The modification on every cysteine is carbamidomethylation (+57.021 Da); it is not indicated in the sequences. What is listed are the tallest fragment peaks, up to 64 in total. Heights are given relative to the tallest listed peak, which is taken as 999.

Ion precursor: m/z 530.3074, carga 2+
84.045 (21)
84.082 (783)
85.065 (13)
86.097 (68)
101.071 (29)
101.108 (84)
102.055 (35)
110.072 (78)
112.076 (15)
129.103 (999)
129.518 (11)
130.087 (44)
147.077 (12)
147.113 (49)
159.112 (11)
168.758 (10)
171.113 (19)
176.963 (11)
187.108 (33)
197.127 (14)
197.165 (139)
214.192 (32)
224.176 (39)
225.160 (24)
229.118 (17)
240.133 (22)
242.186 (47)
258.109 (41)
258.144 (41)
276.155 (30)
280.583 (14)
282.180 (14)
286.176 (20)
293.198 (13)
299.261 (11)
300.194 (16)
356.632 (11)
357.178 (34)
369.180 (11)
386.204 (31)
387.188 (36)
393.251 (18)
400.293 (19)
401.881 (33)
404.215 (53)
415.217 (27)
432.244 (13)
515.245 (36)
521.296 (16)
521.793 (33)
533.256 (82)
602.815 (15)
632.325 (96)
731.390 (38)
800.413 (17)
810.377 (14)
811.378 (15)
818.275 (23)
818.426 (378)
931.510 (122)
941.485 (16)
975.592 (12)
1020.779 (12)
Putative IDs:
- KISVVEQEK, probability 60%
- KLSVVEQEK, probability 35%
Labelled peaks, taking the likeliest candidate:
84.045 (21) imm(E-H2O)
84.082 (783) imm(K-NH3)
85.065 (13) n/a
86.097 (68) imm(L/I)
101.071 (29) imm(Q)
101.108 (84) a1
102.055 (35) imm(E)
110.072 (78) n/a
112.076 (15) n/a
129.103 (999) y1-H2O
129.518 (11) n/a
130.087 (44) y1-NH3
147.077 (12) n/a
147.113 (49) y1
159.112 (11) n/a
168.758 (10) n/a
171.113 (19) n/a
176.963 (11) n/a
187.108 (33) n/a
197.127 (14) n/a
197.165 (139) n/a
214.192 (32) a2
224.176 (39) b2-H2O
225.160 (24) b2-NH3
229.118 (17) n/a
240.133 (22) n/a
242.186 (47) b2
258.109 (41) n/a
258.144 (41) y2-H2O
276.155 (30) y2
280.583 (14) n/a
282.180 (14) internal ISV-H2O
286.176 (20) internal SVV
293.198 (13) n/a
299.261 (11) n/a
300.194 (16) internal ISV
356.632 (11) n/a
357.178 (34) internal VEQ
369.180 (11) n/a
386.204 (31) y3-H2O
387.188 (36) y3-NH3
393.251 (18) n/a
400.293 (19) n/a
401.881 (33) n/a
404.215 (53) y3
415.217 (27) internal SVVE
432.244 (13) n/a
515.245 (36) y4-H2O
521.296 (16) parent-H2O++
521.793 (33) parent-NH3++
533.256 (82) y4
602.815 (15) n/a
632.325 (96) y5
731.390 (38) y6
800.413 (17) y7-H2O
810.377 (14) n/a
811.378 (15) n/a
818.275 (23) n/a
818.426 (378) y7
931.510 (122) y8
941.485 (16) n/a
975.592 (12) n/a
1020.779 (12) n/a

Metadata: Oven-cooked meat, solvent rinses, ammonium bicarbonate extraction, SDC in-solution trypsin digestion with DTT/IAA, ZipTip C18 desalting; nano-UHPLC C18 35-min gradient, Q Exactive Plus positive mode Top10 DDA. Conditions of this sample: extract: ammonium bicarbonate protein extract, tryptic digest. Digestion protease: trypsin. Fragmented using HCD.